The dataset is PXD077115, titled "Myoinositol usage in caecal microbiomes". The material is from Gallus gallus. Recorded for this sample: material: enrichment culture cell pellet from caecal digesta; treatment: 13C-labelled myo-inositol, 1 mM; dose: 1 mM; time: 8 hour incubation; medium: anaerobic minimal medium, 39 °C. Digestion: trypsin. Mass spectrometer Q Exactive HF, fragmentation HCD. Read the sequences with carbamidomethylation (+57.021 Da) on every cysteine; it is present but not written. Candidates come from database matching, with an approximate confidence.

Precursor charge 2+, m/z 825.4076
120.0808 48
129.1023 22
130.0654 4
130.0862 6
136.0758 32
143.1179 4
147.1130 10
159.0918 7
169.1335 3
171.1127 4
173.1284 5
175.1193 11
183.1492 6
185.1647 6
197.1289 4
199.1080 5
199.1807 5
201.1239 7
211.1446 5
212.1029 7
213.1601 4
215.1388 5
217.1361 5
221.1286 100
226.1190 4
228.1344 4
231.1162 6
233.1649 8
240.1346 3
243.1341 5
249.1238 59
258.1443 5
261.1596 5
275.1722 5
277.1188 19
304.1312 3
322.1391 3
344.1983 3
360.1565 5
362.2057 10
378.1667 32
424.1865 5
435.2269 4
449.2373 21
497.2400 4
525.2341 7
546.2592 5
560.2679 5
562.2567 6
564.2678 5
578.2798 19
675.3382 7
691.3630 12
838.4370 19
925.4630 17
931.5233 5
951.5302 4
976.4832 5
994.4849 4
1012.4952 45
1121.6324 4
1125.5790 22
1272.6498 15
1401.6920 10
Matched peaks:
147.1130	y1
275.1722	y2
362.2057	y3
449.2373	y4
578.2798	y5
691.3630	y6
838.4370	y7
925.4630	y8
1012.4952	y9
1125.5790	y10
1272.6498	y11
1401.6920	y12
249.1238	b2
378.1667	b3
525.2341	b4
129.1023	y1-H2O
130.0862	y1-NH3
258.1443	y2-NH3
560.2679	y5-H2O
994.4849	y9-H2O
231.1162	b2-H2O
360.1565	b3-H2O
221.1286	a2
497.2400	a4
173.1284	internal LS-CO
201.1239	internal LS
215.1388	internal IE-CO
233.1649	internal FL-CO
243.1341	internal IE
261.1596	internal FL
277.1188	internal FE
304.1312	internal SSF-H2O
322.1391	internal SSF
424.1865	internal FEF
435.2269	internal FLSS
120.0808	F immonium
Sequence: TFEFLSSFIESSQK
Posterior probability: 99%
Chemical formula: C76H112N16O25
Precursor mass error: +1.3 ppm
Matched intensity: 78%
Cleavages seen: 12 of 13
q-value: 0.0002
Precursor neutral mass: 1648.801 Da